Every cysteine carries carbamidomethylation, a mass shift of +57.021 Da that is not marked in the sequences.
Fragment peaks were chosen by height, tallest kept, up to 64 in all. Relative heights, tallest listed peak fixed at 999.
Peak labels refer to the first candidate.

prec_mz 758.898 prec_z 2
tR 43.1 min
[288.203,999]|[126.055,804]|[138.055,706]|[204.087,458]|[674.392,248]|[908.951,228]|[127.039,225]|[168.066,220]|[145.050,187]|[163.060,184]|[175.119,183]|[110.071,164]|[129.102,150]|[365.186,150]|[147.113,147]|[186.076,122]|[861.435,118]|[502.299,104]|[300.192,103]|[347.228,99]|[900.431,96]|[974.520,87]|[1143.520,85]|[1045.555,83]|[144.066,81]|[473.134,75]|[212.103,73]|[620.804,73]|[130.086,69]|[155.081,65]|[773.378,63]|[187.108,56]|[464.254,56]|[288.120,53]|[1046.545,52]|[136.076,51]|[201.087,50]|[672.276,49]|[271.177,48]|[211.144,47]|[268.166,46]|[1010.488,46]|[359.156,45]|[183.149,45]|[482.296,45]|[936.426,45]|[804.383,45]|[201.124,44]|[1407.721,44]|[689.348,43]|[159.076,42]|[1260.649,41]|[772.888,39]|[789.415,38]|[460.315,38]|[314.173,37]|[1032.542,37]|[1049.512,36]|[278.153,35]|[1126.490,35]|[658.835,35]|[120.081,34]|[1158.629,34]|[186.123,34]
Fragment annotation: 129.10 y1-H2O, 130.09 y1-NH3, 147.11 y1, 159.08 b2, 212.10 b3-H2O, 359.16 b4, 861.44 y8, 974.52 y9, 1045.56 y10, 1158.63 y11
Sequences that fit:
* ASAELALGENSEVVK 90%
Modified residues: none; Chemical formula: C64H109N17O25; Calculated monoisotopic mass: 1515.7781 Da; Backbone bonds with an ion: 6 of 14; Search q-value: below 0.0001; Measured neutral mass: 1515.781 Da; Order not shown by the fragments: A1-S2, A3-E4, G8-V14

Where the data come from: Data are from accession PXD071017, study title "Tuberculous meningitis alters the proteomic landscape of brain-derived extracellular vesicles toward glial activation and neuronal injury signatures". The sample under study is from Oryctolagus cuniculus. Experimental condition: material: brain-derived extracellular vesicles. The protein sample was treated with trypsin for digestion. Spectra from Orbitrap Exploris 240.